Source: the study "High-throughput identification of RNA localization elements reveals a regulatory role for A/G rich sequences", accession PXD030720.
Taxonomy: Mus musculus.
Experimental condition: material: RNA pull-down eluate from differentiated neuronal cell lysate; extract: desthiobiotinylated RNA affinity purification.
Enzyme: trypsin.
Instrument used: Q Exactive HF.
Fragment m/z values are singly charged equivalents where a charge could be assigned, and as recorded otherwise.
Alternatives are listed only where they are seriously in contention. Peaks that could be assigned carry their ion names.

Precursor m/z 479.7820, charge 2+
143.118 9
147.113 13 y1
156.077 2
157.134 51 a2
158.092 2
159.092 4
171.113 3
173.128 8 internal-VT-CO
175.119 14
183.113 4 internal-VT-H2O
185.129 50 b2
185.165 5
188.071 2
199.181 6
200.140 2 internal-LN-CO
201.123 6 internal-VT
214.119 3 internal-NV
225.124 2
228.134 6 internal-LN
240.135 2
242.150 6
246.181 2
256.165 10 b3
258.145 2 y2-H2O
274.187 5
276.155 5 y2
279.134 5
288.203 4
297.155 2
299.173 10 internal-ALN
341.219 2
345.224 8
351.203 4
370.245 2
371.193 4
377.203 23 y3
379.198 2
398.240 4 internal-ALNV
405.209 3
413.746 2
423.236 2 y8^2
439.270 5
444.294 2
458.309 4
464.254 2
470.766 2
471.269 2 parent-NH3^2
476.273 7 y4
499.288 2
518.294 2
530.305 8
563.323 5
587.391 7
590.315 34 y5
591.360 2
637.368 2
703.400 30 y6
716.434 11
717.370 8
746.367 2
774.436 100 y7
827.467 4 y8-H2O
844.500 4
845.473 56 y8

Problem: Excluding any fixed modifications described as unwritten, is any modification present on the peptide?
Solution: Nope.

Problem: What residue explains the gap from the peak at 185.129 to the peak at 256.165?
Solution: Peak-to-peak difference 71.036; matches alanine (A), residue mass 71.037.

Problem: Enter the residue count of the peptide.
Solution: Number of residues: 9.

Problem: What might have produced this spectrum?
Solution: LAALNVTEK
Estimated confidence: confident

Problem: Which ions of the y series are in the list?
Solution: y1, y2, y3, y4, y5, y6, y7 and y8.